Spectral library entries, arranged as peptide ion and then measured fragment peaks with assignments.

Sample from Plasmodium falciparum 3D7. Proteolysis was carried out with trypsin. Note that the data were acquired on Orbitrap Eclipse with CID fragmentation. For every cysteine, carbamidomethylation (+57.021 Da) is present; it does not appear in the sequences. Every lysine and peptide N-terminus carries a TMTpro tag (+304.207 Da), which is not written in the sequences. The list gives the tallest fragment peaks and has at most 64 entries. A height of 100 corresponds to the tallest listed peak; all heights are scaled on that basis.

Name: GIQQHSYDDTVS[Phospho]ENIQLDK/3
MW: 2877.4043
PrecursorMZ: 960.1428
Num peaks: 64
451.321 71 y1
478.269 14 b6^2+
550.796 12 b7-H2O^2+
566.348 70 y2
603.380 16 b3
617.313 35 b8^2+
674.828 38 b9^2+
675.329 53 b9^2+ iso1
679.432 75 y3
716.346 31 b10-H2O^2+
725.350 15 b10^2+
725.854 18 b10^2+ iso1
731.438 35 b4
765.883 34
774.887 17 b11^2+
775.388 19 b11^2+ iso1
789.480 16 y4-H2O
790.469 23 y4-NH3
807.491 100 y4
809.397 19 b12-H3PO4^2+
809.898 28 b12-H3PO4^2+ iso1
868.497 31 b5
873.917 27 b13-H3PO4^2+
874.418 48 b13-H3PO4^2+ iso1
902.060 12
911.474 19
915.809 31
935.929 15
939.442 30
941.044 13
941.248 11
941.451 11
944.108 13
978.977 13
987.481 30 b15-H3PO4^2+
987.982 95
1034.617 32 y6
1036.467 19 b15^2+
1036.969 39 b15^2+ iso1
1043.002 21
1051.508 24 b16-H3PO4^2+
1052.010 74
1099.543 15
1101.000 33
1108.053 17 b17-H3PO4^2+
1108.552 48
1118.590 11 b7
1157.054 16
1157.548 41
1163.653 12 y7
1165.562 13 b18-H3PO4^2+
1166.066 55
1215.053 34
1232.682 17 y8-H3PO4
1233.635 15
1305.153 12
1310.654 23
1313.163 18
1330.651 17 y8
1348.646 19 b9
1432.795 12 y10-H3PO4
1433.801 15 y10-H3PO4 iso1
1547.824 12 y11-H3PO4
1548.815 16 y11-H3PO4 iso1
Chance of being right: 99%

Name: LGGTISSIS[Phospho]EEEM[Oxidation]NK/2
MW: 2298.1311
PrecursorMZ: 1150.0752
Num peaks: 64
418.298 6 b1
451.321 5 y1
565.363 4 y2
633.389 5 b4
647.444 3
648.395 3 y3-CH4SO
712.400 3 y3
728.461 3 b5-H2O
746.475 9 b5
833.505 9 b6
841.447 4 y4
920.539 5 b7
970.485 5 y5
1015.613 7 b8-H2O
1033.617 4 b8
1035.523 4 y6-CH4SO
1052.554 3
1060.079 23
1069.085 100
1078.827 3
1083.072 7
1083.573 11
1084.505 5
1084.828 23
1085.166 18
1107.870 5
1109.067 5
1111.499 5
1111.798 3
1114.498 5
1117.161 3
1117.493 58
1117.833 36
1118.075 20 p-CH4SO^2+
1121.505 3
1123.874 4
1125.534 6
1125.773 10
1126.302 5
1126.909 3
1127.788 3
1129.187 5
1130.527 7
1130.721 7
1130.922 7
1131.097 6
1132.056 3
1132.554 7
1133.638 5
1133.947 4
1168.554 6 y7-H3PO4
1197.645 3
1281.635 5 y8-H3PO4
1360.728 4 b11-H3PO4
1368.656 6 y9-H3PO4
1391.703 3
1437.681 3
1455.691 9 y10-H3PO4
1466.636 3 y9
1489.767 3 b12-H3PO4
1553.670 3 y10
1765.873 3
1783.873 4 y14-H3PO4
1983.069 4
Chance of being right: 99%